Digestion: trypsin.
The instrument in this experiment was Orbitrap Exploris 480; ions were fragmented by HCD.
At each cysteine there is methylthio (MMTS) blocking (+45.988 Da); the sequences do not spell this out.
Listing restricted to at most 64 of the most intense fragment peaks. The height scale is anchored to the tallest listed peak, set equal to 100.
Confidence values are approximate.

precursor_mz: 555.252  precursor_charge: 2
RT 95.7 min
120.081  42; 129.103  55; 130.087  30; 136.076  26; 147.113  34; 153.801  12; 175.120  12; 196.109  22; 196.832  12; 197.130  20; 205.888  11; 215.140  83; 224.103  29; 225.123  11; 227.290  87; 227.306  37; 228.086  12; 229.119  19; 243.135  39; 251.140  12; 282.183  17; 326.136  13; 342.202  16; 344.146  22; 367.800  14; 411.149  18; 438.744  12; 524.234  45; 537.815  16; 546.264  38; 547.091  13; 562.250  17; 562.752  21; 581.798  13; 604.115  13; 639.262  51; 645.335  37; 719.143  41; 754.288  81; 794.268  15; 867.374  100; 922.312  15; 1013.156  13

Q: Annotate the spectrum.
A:
* 867.37 = y7
* 215.14 = a2
* 754.29 = y6
* 639.26 = y5
* 524.23 = y4
* 243.14 = b2
* 344.15 = int(LDD)
* 411.15 = y3
* 342.20 = int(LLD)
* 175.12 = y1
* 225.12 = b2-H2O

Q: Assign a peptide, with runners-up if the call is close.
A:
1. ELLDDLCSR (confidence 99%)

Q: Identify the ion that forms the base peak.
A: The ion observed at m/z 867.374 is y7. It represents the last 7 residues (LDDLCSR), charge 1+.

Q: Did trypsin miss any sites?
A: Missed cleavages: none.